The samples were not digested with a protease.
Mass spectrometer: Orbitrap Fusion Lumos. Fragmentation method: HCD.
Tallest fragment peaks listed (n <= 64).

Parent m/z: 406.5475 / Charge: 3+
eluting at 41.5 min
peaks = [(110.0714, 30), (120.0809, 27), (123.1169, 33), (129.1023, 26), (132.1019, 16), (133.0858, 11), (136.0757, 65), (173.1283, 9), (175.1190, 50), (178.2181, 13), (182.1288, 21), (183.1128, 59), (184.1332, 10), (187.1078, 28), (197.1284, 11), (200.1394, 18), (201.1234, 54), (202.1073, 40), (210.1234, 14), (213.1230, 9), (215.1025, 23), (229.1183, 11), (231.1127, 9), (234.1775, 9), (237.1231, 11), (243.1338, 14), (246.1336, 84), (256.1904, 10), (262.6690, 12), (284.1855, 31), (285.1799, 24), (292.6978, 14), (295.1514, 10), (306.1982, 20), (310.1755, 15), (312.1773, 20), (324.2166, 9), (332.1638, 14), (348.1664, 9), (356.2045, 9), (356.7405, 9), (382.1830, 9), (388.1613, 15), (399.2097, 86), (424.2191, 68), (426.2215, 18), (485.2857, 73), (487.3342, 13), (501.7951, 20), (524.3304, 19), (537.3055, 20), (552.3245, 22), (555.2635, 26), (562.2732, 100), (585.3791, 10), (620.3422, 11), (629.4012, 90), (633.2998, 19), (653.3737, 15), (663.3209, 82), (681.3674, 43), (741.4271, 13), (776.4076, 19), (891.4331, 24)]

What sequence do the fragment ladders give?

The precursor ion (m/z 406.5475, charge 3+) has a neutral mass of 1216.621 Da.

Start at 19.018 (water plus a proton) and follow the y series from the C-terminus:
y1 175.1190: +156.1012 = R
y2 312.1773: +137.0583 = H
y3 399.2097: +87.0324 = S
y4 562.2732: +163.0635 = Y
y5 663.3209: +101.0477 = T
y6 776.4076: +113.0867 = L/I
y7 891.4331: +115.0255 = D
Step from the last y ion to MH+: 326.19 = a gap (residues unknown)

These singly charged ions give only part of the sequence: {326.19}DLTYSHR. L stands for leucine or isoleucine, which have the same mass.

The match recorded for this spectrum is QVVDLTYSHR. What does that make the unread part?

QVV accounts for the 326.19 gap (calc. 326.195).
The peptide's calculated mass is 1216.620 Da.

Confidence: 99%
Matched peaks:
ion	m/z
H immonium	110.0714
Y immonium	136.0757
y1	175.1190
a2	200.1394
b2-H2O	210.1234
y2-NH3	295.1514
b3-NH3	310.1755
y2	312.1773
y5++	332.1638
y3-NH3	382.1830
YSH internal	388.1613
y3	399.2097
b4-H2O	424.2191
b5-H2O	537.3055
y4	562.2732
y5	663.3209
y6	776.4076
y7	891.4331